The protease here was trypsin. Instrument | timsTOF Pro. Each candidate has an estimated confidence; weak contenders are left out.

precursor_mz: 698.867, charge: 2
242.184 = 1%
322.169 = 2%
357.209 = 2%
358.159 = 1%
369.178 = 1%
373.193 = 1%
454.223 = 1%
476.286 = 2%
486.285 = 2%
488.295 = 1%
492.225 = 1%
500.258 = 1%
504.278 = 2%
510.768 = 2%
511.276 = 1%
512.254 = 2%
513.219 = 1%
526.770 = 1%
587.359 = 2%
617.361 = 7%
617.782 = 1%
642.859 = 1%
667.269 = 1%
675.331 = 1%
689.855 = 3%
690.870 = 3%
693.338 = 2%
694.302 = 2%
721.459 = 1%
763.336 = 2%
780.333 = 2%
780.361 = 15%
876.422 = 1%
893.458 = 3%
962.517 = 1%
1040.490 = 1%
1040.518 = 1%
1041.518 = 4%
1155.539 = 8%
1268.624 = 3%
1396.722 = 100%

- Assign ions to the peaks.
  242.184	b2
357.209	b3
476.286	a4
504.278	b4
512.254	y8-NH3++
617.361	b5
675.331	y5-H2O
689.855	precursor-H2O++
693.338	y5
763.336	y6-NH3
780.361	y6
876.422	y7-NH3
893.458	y7
1040.518	y8
1155.539	y9
1268.624	y10
1396.722	precursor

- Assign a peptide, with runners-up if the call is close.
  KLDFLSQEFNR (prob. 0.99)

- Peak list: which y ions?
  y5, y6, y7, y8, y9 and y10.

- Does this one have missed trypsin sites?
  Count: 1. Location: after K1.